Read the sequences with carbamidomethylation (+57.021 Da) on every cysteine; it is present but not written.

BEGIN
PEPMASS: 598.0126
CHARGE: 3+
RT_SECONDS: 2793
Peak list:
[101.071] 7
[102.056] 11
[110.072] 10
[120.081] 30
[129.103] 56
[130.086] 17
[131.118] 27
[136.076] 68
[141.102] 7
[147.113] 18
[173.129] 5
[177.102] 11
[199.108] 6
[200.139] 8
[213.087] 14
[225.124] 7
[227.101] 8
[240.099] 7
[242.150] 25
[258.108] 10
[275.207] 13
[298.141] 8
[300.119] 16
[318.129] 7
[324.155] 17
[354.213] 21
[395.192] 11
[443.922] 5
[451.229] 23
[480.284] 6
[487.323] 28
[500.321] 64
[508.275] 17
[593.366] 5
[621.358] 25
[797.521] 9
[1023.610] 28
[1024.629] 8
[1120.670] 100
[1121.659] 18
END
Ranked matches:
1. IQETSLPPEALLPQKK (0.90)
Modified residues: none
Precursor error: +1.0 ppm
Explained intensity: 61%
Backbone bonds with an ion: 7 of 15
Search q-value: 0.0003
From protein: Helix-turn-helix domain-containing protein (FUT82_16235, A0A0B7H1F1)
Location: 77-92
Precursor neutral mass: 1791.016 Da
Order not shown by the fragments: I1-Q2, E3-L6, P8-E9, A10-L12, P13-Q14
Labelled peaks: Q immonium 101.071, E immonium 102.056, y1-H2O 129.103, y1-NH3 130.086, y1 147.113, b2-NH3 225.124, b2 242.150, y2 275.207, int(PEA) 298.141, int(ETS-H2O) 300.119, int(ETS) 318.129, int(PPE) 324.155, int(PQK) 354.213, int(PPEA) 395.192, y4 500.321, int(PPEAL) 508.275, int(PPEALL) 621.358, y7 797.521, y9 1023.610, y10 1120.670

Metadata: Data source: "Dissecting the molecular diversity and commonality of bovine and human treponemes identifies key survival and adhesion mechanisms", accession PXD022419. Experimental condition: material: cell pellet. Enzyme: trypsin. Run on Q Exactive.